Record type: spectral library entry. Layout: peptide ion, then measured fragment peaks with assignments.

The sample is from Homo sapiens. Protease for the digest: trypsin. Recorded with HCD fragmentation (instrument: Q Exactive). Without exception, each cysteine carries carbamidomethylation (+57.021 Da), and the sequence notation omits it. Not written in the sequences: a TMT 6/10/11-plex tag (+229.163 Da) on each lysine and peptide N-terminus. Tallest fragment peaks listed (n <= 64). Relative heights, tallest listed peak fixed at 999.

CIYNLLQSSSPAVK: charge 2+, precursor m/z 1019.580
	110.072   70
	120.081   87
	138.055   97
	169.098   53 [int PA]
	173.151   57
	175.156   64
	186.154   43
	188.160   98
	229.169   43
	230.171   930 [intact tag]
	248.181   196
	299.194   41
	362.206   296 [a1]
	375.276   52
	376.276   999 [y1]
	389.202   40
	390.202   951 [b1]
	412.279   53
	475.291   235 [a2]
	475.348   322 [y2]
	503.286   545 [b2]
	546.380   62 [y3]
	631.323   96
	638.351   107 [a3]
	642.433   45
	643.435   999 [y4]
	666.349   486 [b3]
	683.379   44
	730.468   283 [y5]
	752.399   133 [a4]
	779.391   60
	780.391   987 [b4]
	782.382   71
	817.498   252 [y6]
	849.482   47
	865.479   239 [a5]
	884.471   44
	892.479   40
	893.476   771 [b5]
	904.532   430 [y7]
	978.567   51 [a6]
	1006.560   509 [b6]
	1010.564   46 [prec-H2O++]
	1011.061   189 [prec-NH3++]
	1014.574   50 [y8-H2O]
	1015.566   141 [y8-NH3]
	1023.586   94
	1032.589   316 [y8]
	1106.624   63 [a7]
	1134.617   277 [b7]
	1145.679   258 [y9]
	1221.658   119 [b8]
	1258.766   81 [y10]
	1259.751   49
	1290.668   74 [b9-H2O]
	1308.683   60 [b9]
	1372.807   92 [y11]
	1377.704   77 [b10-H2O]
	1395.717   101 [b10]
	1535.863   117 [y12]
	1563.791   51
	1879.987   48
	1881.024   133
	1884.999   39
ID confidence: 99%

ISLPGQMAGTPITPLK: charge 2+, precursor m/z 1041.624
	183.150   55 [int LP-CO]
	188.160   37
	211.144   57 [int LP]
	230.170   665 [intact tag]
	248.182   40
	283.141   172 [int PGQ]
	312.193   81 [int TPI]
	315.260   217 [a1]
	343.255   350 [b1]
	376.276   464 [y1]
	402.290   67 [a2]
	412.277   93 [b2-H2O]
	414.182   41 [int PGQM]
	429.289   55
	430.287   881 [b2]
	485.218   53 [int PGQMA]
	513.362   38
	515.376   344 [a3]
	525.360   180 [b3-H2O]
	543.371   736 [b3]
	585.409   51
	586.413   999 [y3]
	625.275   104
	643.288   68
	643.435   85
	687.461   380 [y4]
	697.451   63 [b5]
	714.468   39
	797.511   67 [a6]
	825.507   212 [b6]
	853.568   32
	879.576   43
	896.592   43
	897.597   686 [y6]
	899.586   51
	936.451   43
	954.459   34
	956.546   139 [b7]
	998.644   63 [y7]
	1019.599   37
	1027.585   111 [b8]
	1028.570   58
	1032.610   37 [prec-H2O++]
	1055.668   150 [y8]
	1084.600   89 [b9]
	1126.708   106 [y9]
	1127.690   54
	1141.638   71
	1157.654   77 [a10]
	1167.618   47
	1185.652   240 [b10]
	1187.633   38
	1257.756   70 [y10]
	1258.730   39
	1367.764   33
	1395.774   61
	1496.840   80 [b13]
	1497.806   56
	1521.829   36
	1539.875   226 [y13]
	1541.860   49
	1739.948   43
	1925.063   45
	1926.036   55
ID confidence: 99%

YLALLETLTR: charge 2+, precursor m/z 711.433
	101.071   103
	102.055   121 [Imm-E]
	110.072   586
	120.081   277
	136.076   559 [Imm-Y]
	156.077   131
	159.113   132
	175.119   260 [y1]
	187.108   149
	188.160   79
	212.103   113
	228.135   77
	230.171   999 [intact tag]
	248.182   132
	251.103   67
	259.141   84 [y2-NH3]
	286.178   79
	333.218   94
	343.255   118
	361.211   325
	365.239   123 [a1]
	376.276   416
	393.234   234 [b1]
	475.291   66
	478.328   78 [a2]
	490.299   169 [y4]
	505.320   223
	527.286   129
	543.372   83
	544.376   94
	577.355   240 [b3]
	590.306   69
	618.296   180
	618.389   69
	635.393   114
	642.375   213
	671.290   139
	675.404   197
	676.408   227
	689.334   138
	690.441   294 [b4]
	732.424   68 [y6]
	754.514   94
	755.493   135
	756.530   64
	761.499   78
	788.487   200
	789.492   254
	803.526   133 [b5]
	840.588   76
	845.518   76 [y7]
	870.502   67
	887.566   68
	888.561   101
	911.613   99
	916.545   159 [y8]
	932.562   138 [b6]
	933.405   412
	1016.621   65
	1029.632   154 [y9]
	1033.617   77 [b7]
	1192.695   98
	1263.738   149
	1264.739   310
ID confidence: 99%

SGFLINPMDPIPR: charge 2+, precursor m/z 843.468
	101.071   53
	110.072   221
	120.081   559 [Imm-F]
	136.076   117
	175.119   106 [y1]
	175.156   60
	188.160   96
	230.171   999 [intact tag]
	248.181   384
	255.146   230 [y2-NH3]
	272.172   143 [y2]
	301.244   137
	329.239   185
	343.255   90
	344.128   59 [int PMD]
	376.276   406
	386.269   64
	390.202   88
	419.221   51
	458.780   128
	473.333   62
	475.346   77
	476.306   103
	477.315   153
	482.310   958 [y4]
	493.298   94 [a3]
	512.852   55
	521.293   207 [b3]
	532.367   241
	553.773   178
	589.393   92
	590.401   98
	591.393   79
	595.290   57
	604.294   71
	606.385   66 [a4]
	616.295   70
	634.378   265 [b4]
	687.333   134
	695.432   176
	720.434   89
	721.436   102
	722.434   114
	747.463   157 [b5]
	754.863   59
	796.385   115
	800.417   76
	805.391   52
	809.443   68
	824.472   77
	825.461   53
	833.507   51 [a6]
	837.433   126
	849.471   58
	861.506   170 [b6]
	920.439   65
	963.566   63
	971.542   100
	1106.542   97
	1204.629   115 [b9]
	1355.763   60
	1526.857   66
	1527.855   71
	1528.828   78
ID confidence: 99%

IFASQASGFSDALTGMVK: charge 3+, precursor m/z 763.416
	101.071   81 [Imm-Q]
	104.053   52 [Imm-M]
	110.071   135
	120.081   882 [Imm-F]
	136.076   72
	159.076   49 [int AS]
	159.091   92
	177.102   101 [int GF-CO]
	188.159   61
	198.087   75 [int SQ-H2O]
	203.067   66 [int SD]
	205.097   70 [int GF]
	216.097   53 [int SQ]
	230.170   926 [intact tag]
	248.180   208
	274.100   67
	292.130   64 [int SGF]
	301.244   75
	315.259   113 [a1]
	315.695   57
	324.207   50
	329.239   85
	332.124   53
	333.214   58
	343.254   247 [b1]
	361.212   67
	375.273   46
	376.275   999 [y1]
	377.238   68
	379.724   172
	388.728   69
	424.248   136
	458.759   94
	473.329   61
	475.344   573 [y2]
	476.178   52
	487.268   159
	489.365   52
	490.320   261 [b2]
	547.217   55
	556.370   55
	561.361   388 [b3]
	606.385   238 [y3]
	630.379   119 [b4-H2O]
	648.392   295 [b4]
	663.406   730 [y4]
	675.426   68
	748.457   114 [a5]
	758.440   145 [b5-H2O]
	776.449   494 [b5]
	819.494   47 [a6]
	847.487   455 [b6]
	877.540   159 [y6]
	916.509   51 [b7-H2O]
	934.519   260 [b7]
	973.534   136 [b8-H2O]
	991.541   426 [b8]
	1110.618   49 [a9]
	1138.616   81 [b9]
	1196.726   46
	1340.661   80 [b11]
	1368.846   48
	1369.822   48
	1371.765   61
ID confidence: 99%